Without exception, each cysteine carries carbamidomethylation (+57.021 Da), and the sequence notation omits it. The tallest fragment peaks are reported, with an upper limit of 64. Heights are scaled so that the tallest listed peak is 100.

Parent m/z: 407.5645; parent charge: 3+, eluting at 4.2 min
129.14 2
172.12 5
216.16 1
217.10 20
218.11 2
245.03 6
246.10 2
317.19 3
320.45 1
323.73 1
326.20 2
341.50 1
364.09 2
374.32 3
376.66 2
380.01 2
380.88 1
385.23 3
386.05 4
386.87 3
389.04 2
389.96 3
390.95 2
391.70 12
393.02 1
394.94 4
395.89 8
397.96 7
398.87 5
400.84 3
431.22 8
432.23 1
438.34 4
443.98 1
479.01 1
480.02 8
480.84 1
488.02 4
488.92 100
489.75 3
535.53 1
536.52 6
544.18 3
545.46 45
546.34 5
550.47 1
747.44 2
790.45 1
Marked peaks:
488.92,y(9)^2
545.46,y(10)^2
217.10,a(2)
431.22,y(4)
480.02,y(9)-H2O^2 or b(9)-NH3^2
395.89,b(7)^2
245.03,b(2)
438.34,y(8)^2
374.32,y(7)^2
317.19,y(3)
432.23,y(4) iso1
Putative peptide: MITKTSKNAAR [0.99]
PTMs: none
Formula: C50H93N17O16S
Theoretical neutral mass: 1219.6707 Da
Bond coverage: 6 of 10
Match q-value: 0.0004
Protein: Large ribosomal subunit protein uL18 (rplR, P46899)
Species: Bacillus subtilis
Neutral mass: 1219.672 Da
Residues the ladder does not order: T5-K7, A9-R11

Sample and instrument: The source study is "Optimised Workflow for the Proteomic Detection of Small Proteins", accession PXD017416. Material from Bacillus subtilis subsp. subtilis str. 168 was analysed. Conditions of this sample: strain: 168 trp+; material: cells (intracellular proteins); extract: Arg-C digest; method: LTQ Orbitrap Elite, CID. Ion dissociation was performed by CID. Low-resolution MS/MS; allow 0.5 m/z on fragment masses.